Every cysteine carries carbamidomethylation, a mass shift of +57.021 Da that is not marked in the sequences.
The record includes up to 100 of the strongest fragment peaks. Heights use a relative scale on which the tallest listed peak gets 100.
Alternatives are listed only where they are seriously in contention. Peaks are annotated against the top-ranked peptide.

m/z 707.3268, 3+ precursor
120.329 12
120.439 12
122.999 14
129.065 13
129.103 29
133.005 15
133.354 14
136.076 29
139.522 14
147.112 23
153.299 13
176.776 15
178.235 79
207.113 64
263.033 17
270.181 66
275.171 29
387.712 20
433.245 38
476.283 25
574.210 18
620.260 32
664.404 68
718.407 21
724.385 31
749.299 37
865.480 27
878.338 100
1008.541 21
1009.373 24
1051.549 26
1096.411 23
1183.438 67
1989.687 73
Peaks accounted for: 147.112: y1, 620.260: y5, 749.299: y6, 878.338: y7, 1009.373: y8, 1096.411: y9, 1183.438: y10, 129.103: y1-H2O, 724.385: b6-NH3
Interpretation: QEIKLEPVSSMEEDDENK
Assignment confidence: fairly confident
Other candidates: none
Modifications: none; Elemental formula: C87H142N22O37S; Cleavages seen: 7 of 17; Observed mass: 2118.959 Da; Order taken from the database: Q1-V8, D14-N17

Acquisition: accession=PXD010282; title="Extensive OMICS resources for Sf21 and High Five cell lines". The study covers Spodoptera frugiperda and Trichoplusia ni. Recorded for this sample: strain: High Five; material: cells; extract: tryptic peptides, high pH reversed-phase prefractionated; method: MaxQuant Andromeda peak list, HCD FTMS. Proteins were cut into peptides with trypsin. The peak lists were processed by MaxQuant, which moves fragments of known charge to their 1+ m/z.